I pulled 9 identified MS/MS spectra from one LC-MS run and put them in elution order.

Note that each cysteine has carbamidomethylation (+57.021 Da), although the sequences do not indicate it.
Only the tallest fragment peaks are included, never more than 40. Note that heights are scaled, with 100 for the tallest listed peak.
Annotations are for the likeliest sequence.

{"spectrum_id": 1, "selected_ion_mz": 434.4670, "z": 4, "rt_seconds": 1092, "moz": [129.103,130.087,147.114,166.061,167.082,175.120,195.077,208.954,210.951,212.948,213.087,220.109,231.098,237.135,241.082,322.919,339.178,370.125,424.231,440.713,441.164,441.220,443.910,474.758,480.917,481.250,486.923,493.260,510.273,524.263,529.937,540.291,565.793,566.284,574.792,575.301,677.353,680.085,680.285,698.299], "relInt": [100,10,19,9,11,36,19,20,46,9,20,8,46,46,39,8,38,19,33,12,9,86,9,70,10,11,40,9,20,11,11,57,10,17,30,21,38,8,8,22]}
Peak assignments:
m/z 175.120: y1
m/z 441.220: y3
m/z 540.291: y4
m/z 677.353: y5
m/z 339.178: y5^2
m/z 424.231: y7^2
m/z 474.758: y8^2
m/z 510.273: y9^2
m/z 574.792: y10^2
m/z 565.793: y10-H2O^2
m/z 566.284: y10-NH3^2
m/z 241.082: b2-H2O
m/z 370.125: b3-H2O
m/z 441.164: b4-H2O
m/z 698.299: b6-H2O
m/z 231.098: a2
m/z 237.135: HV internal
Peptide call: EEEAKEATGLHVHER - secure, 99%

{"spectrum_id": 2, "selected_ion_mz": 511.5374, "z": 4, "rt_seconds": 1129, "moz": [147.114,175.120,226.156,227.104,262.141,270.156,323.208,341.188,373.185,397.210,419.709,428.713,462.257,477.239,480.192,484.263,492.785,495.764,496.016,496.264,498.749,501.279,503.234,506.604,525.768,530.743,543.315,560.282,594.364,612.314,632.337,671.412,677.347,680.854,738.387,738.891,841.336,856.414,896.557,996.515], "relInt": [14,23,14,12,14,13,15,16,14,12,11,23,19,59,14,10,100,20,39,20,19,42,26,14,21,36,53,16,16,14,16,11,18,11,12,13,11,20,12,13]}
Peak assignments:
m/z 147.114: y1
m/z 262.141: y2
m/z 543.315: y5
m/z 671.412: y6
m/z 896.557: y8
m/z 594.364: y11^2
m/z 373.185: b3
m/z 501.279: b4
m/z 856.414: b7
m/z 428.713: b7^2
m/z 477.239: b8^2
m/z 525.768: b9^2
m/z 419.709: b7-H2O^2
m/z 323.208: PPK internal
m/z 397.210: PALD internal
Peptide call: RESKPEEPPPPKKPALDK - secure, 99%

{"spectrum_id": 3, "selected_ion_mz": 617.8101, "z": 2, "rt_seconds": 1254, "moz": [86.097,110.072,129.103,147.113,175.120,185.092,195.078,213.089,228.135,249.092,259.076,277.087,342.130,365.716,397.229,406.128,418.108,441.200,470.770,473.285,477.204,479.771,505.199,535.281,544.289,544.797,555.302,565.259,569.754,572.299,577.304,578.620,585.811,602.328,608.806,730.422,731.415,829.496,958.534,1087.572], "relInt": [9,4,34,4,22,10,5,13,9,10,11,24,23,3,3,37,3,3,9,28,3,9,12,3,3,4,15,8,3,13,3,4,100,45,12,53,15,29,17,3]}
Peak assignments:
m/z 175.120: y1
m/z 473.285: y4
m/z 602.328: y5
m/z 730.422: y6
m/z 365.716: y6^2
m/z 829.496: y7
m/z 958.534: y8
m/z 479.771: y8^2
m/z 1087.572: y9
m/z 544.289: y9^2
m/z 277.087: b2
m/z 406.128: b3
m/z 505.199: b4
m/z 470.770: y8-H2O^2
m/z 535.281: y9-H2O^2
m/z 213.089: b2-CH4SO
m/z 259.076: b2-H2O
m/z 342.130: b3-CH4SO
m/z 441.200: b4-CH4SO
m/z 249.092: a2
m/z 477.204: a4
m/z 585.811: precursor-CH4SO^2
m/z 608.806: precursor-H2O^2
m/z 228.135: NI internal
m/z 86.097: immonium L/I
Peptide call: M[Oxidation]EEVKEANIR - secure, 99%

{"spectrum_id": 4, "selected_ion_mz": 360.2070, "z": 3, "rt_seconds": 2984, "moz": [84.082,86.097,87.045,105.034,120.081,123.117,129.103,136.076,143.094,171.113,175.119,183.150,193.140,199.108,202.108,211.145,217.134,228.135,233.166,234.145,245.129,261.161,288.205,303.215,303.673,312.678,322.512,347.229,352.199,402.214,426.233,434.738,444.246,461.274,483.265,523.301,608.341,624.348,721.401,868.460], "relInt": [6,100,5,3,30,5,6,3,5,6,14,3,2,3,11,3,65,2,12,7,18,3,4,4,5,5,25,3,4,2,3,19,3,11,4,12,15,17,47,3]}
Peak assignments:
m/z 175.119: y1
m/z 303.215: y2
m/z 523.301: y4
m/z 624.348: y5
m/z 312.678: y5^2
m/z 721.401: y6
m/z 434.738: y7^2
m/z 483.265: y8^2
m/z 322.512: y8^3
m/z 211.145: b2
m/z 303.673: y5-H2O^2
m/z 352.199: y6-H2O^2
m/z 183.150: a2
m/z 171.113: PT-CO internal
m/z 199.108: PT internal
m/z 217.134: PF-CO internal
m/z 245.129: PF internal
m/z 84.082: immonium K-NH3
m/z 86.097: immonium L/I
m/z 120.081: immonium F
m/z 136.076: immonium Y
Peptide call: LPFPTGYKR - secure, 99%

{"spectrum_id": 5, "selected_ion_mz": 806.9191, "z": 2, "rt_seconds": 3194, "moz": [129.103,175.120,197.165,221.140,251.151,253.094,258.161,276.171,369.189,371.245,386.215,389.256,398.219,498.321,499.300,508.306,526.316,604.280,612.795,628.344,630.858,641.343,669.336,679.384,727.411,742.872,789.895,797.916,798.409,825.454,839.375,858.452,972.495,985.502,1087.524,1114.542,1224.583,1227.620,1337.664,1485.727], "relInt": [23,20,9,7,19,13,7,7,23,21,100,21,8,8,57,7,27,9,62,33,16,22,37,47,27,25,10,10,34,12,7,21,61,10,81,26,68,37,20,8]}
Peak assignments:
m/z 175.120: y1
m/z 386.215: y3
m/z 499.300: y4
m/z 628.344: y5
m/z 727.411: y6
m/z 858.452: y7
m/z 972.495: y8
m/z 1087.524: y9
m/z 1224.583: y10
m/z 612.795: y10^2
m/z 1337.664: y11
m/z 669.336: y11^2
m/z 742.872: y12^2
m/z 276.171: b2
m/z 389.256: b3
m/z 526.316: b4
m/z 641.343: b5
m/z 985.502: b8
m/z 1114.542: b9
m/z 1227.620: b10
m/z 369.189: y3-NH3
m/z 604.280: y10-NH3^2
m/z 258.161: b2-H2O
m/z 371.245: b3-H2O
m/z 508.306: b4-H2O
m/z 498.321: a4
m/z 797.916: precursor-H2O^2
m/z 798.409: precursor-NH3^2
m/z 251.151: LH internal
m/z 253.094: HD internal
m/z 398.219: FLH internal
Peptide call: KFLHDNMVEIPNR - secure, 99%

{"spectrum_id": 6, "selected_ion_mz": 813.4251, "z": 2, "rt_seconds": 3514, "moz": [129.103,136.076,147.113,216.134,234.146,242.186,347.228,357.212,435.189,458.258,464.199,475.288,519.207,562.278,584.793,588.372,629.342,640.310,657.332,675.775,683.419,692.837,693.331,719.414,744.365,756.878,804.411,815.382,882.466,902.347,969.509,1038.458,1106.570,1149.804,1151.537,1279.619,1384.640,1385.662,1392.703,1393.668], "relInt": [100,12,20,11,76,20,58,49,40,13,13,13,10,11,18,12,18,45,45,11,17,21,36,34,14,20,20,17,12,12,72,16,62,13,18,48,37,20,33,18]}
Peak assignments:
m/z 147.113: y1
m/z 234.146: y2
m/z 347.228: y3
m/z 475.288: y4
m/z 588.372: y5
m/z 719.414: y6
m/z 882.466: y7
m/z 969.509: y8
m/z 1106.570: y9
m/z 1384.640: y11
m/z 692.837: y11^2
m/z 756.878: y12^2
m/z 242.186: b2
m/z 357.212: b3
m/z 657.332: b5
m/z 744.365: b6
m/z 1038.458: b8
m/z 1151.537: b9
m/z 1279.619: b10
m/z 640.310: b10^2
m/z 1392.703: b11
m/z 129.103: y1-H2O
m/z 216.134: y2-H2O
m/z 458.258: y4-NH3
m/z 629.342: a5
m/z 804.411: precursor-H2O^2
m/z 136.076: immonium Y
Peptide call: IKDYHSYMLQISK - secure, 99%

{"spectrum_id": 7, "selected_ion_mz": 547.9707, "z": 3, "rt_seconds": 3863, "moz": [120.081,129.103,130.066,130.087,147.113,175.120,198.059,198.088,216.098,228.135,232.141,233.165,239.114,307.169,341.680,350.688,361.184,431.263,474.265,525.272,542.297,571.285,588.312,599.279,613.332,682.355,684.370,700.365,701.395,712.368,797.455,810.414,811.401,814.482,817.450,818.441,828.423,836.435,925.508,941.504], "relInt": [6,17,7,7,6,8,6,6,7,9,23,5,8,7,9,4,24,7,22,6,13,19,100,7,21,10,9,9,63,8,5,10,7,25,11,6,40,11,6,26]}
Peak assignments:
m/z 175.120: y1
m/z 232.141: y2
m/z 361.184: y3
m/z 474.265: y4
m/z 588.312: y5
m/z 701.395: y6
m/z 814.482: y7
m/z 542.297: b5
m/z 613.332: b6
m/z 307.169: b6^2
m/z 700.365: b7
m/z 350.688: b7^2
m/z 828.423: b8
m/z 941.504: b9
m/z 571.285: y5-NH3
m/z 684.370: y6-NH3
m/z 797.455: y7-NH3
m/z 925.508: y8-NH3
m/z 525.272: b5-NH3
m/z 682.355: b7-H2O
m/z 341.680: b7-H2O^2
m/z 810.414: b8-H2O
m/z 811.401: b8-NH3
m/z 198.088: SQ-H2O internal
m/z 216.098: SQ internal
m/z 228.135: LN internal
Peptide call: KVDAQASQLLNLEGR - secure, 99%

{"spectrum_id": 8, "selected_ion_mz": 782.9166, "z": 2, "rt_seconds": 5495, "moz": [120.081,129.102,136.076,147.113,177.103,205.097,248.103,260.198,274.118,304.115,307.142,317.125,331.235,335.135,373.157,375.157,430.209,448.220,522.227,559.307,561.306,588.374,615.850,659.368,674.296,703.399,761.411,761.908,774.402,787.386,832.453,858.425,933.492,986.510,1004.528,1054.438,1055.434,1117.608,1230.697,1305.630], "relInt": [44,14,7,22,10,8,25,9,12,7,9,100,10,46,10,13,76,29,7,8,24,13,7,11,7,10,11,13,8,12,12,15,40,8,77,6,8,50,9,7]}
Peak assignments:
m/z 147.113: y1
m/z 260.198: y2
m/z 331.235: y3
m/z 588.374: y5
m/z 703.399: y6
m/z 933.492: y8
m/z 1004.528: y9
m/z 1117.608: y10
m/z 559.307: y10^2
m/z 1230.697: y11
m/z 615.850: y11^2
m/z 659.368: y12^2
m/z 248.103: b2
m/z 335.135: b3
m/z 448.220: b4
m/z 561.306: b5
m/z 1305.630: b12
m/z 129.102: y1-H2O
m/z 986.510: y9-H2O
m/z 317.125: b3-H2O
m/z 430.209: b4-H2O
m/z 307.142: a3
m/z 774.402: precursor-NH3^2
m/z 120.081: immonium F
Peptide call: [Carbamyl]-GFSLLATEDKEALK - secure, 99%

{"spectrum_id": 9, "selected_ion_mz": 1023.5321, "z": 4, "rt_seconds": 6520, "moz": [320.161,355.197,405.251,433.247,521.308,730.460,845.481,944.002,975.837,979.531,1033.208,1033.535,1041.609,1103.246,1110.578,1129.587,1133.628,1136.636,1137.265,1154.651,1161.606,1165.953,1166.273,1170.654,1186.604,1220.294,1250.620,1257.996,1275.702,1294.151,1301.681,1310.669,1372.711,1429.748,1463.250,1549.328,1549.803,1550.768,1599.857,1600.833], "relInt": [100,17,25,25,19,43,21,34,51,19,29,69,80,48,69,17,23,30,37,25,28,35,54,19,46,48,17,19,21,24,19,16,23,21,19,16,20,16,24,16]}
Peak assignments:
m/z 730.460: y6
m/z 845.481: y7
m/z 1041.609: y9
m/z 521.308: y9^2
m/z 1170.654: y10
m/z 1301.681: y11
m/z 1429.748: y12
m/z 1599.857: y14
m/z 1110.578: y20^2
m/z 1033.208: y27^3
m/z 1103.246: y29^3
m/z 1165.953: y31^3
m/z 1220.294: y32^3
m/z 1257.996: y33^3
m/z 320.161: b3
m/z 433.247: b4
m/z 405.251: a4
m/z 355.197: PEK internal
m/z 1033.535: y27^3 iso1
Peptide call: YGVIYSTPLPEKFFQTPEGLSHGIQMEPVDLTVNKR - probable, 90%

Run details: Sample organism: Homo sapiens. Experimental condition: treatment: SP1 motif DNA; method: label-free; reduction/alkylation: TCEP and MMTS. Protein cleavage by trypsin. Precursors were fragmented using HCD.